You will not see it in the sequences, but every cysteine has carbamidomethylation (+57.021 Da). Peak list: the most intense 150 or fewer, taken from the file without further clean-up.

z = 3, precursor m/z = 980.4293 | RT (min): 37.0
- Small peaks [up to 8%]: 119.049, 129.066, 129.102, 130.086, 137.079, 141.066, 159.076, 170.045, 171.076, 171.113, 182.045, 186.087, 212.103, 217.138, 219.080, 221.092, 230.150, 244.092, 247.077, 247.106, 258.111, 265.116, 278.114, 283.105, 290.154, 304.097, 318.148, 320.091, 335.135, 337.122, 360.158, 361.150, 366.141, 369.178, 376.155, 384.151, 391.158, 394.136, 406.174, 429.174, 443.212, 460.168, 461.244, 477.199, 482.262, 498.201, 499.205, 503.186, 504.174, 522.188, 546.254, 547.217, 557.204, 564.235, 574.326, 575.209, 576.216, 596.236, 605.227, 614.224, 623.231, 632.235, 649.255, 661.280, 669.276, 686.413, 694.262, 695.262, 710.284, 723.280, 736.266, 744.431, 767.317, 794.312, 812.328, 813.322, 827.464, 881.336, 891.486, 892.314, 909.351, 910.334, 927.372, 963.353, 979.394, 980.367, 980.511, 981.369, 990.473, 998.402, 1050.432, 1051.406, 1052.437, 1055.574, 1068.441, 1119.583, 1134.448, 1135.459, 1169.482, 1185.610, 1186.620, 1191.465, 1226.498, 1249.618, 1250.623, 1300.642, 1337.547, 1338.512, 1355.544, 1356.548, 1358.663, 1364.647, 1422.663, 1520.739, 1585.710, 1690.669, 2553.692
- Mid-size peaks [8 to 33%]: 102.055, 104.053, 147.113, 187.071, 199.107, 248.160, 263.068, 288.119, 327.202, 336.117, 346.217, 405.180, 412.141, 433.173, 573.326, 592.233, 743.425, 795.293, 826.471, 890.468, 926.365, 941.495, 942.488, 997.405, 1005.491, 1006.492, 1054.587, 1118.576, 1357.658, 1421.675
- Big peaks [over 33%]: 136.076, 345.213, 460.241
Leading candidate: AGEGNYGYNAATGEYGDMIDM(+15.99)GILDPTK 99%
Chemical formula: C125H187N31O47S2
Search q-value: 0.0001
Source protein: Chaperonin GroEL (groL, A0ABD4KMS5)
Measured neutral mass: 2938.266 Da
Peak identities: 102.055: imm(E); 104.053: imm(M); 129.066: b2; 129.102: y1-H2O; 130.086: y1-NH3; 136.076: imm(Y); 137.079: imm(Y) isotope; 141.066: internal TG-H2O; 147.113: y1; 159.076: internal TG; 171.113: internal GI; 186.087: internal NA; 187.071: internal GE; 199.107: internal PT; 219.080: internal DM-CO; 221.092: internal YG; 230.150: y2-H2O; 244.092: internal GEG; 247.077: internal DM; 248.160: y2; 258.111: b3; 263.068: internal DM(+15.99); 278.114: internal NY; 288.119: internal TGE; 304.097: internal GDM; 318.148: internal M(+15.99)GI; 320.091: internal DM(+15.99)G; 327.202: y3-H2O; 335.135: internal GNY; 336.117: internal YGD; 337.122: internal YGD isotope; 345.213: y3; 346.217: y3 isotope; 360.158: internal DMI; 376.155: internal IDM(+15.99); 406.174: internal GYNA; 412.141: b5-NH3; 429.174: b5; 433.173: internal IDM(+15.99)G; 443.212: y4-NH3; 460.241: y4; 461.244: y4 isotope; 498.201: internal NYGY; 573.326: y5; 574.326: y5 isotope; 575.209: b6-NH3; 576.216: b6-NH3 isotope; 592.233: b6; 632.235: b7-NH3; 649.255: b7; 686.413: y6; 743.425: y7; 744.431: y7 isotope; 794.312: b8-H2O; 795.293: b8-NH3; 812.328: b8; 826.471: y8-CH4SO; 890.468: y8; 909.351: b9-NH3; 926.365: b9; 927.372: b9 isotope; 941.495: y9-CH4SO; 997.405: b10; 998.402: b10 isotope; 1005.491: y9; 1006.492: y9 isotope; 1050.432: b11-H2O; 1051.406: b11-NH3; 1068.441: b11; 1118.576: y10; 1119.583: y10 isotope; 1169.482: b12; 1226.498: b13; 1249.618: y11; 1250.623: y11 isotope; 1300.642: y12-CH4SO; 1337.547: b14-H2O; 1338.512: b14-NH3; 1355.544: b14; 1356.548: b14 isotope; 1364.647: y12; 1421.675: y13; 1520.739: y14-CH4SO; 1690.669: b17

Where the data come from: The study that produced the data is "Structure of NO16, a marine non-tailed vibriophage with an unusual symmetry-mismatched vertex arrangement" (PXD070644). Species in the dataset: Vibrio anguillarum and Elsinorevirus NO16. Sample details: material: SDS-PAGE gel band (60 kDa) of purified phage preparation; extract: in-gel trypsin digestion. Proteins were proteolysed with trypsin. MS2 spectra: HCD, acquired on Orbitrap Exploris 240.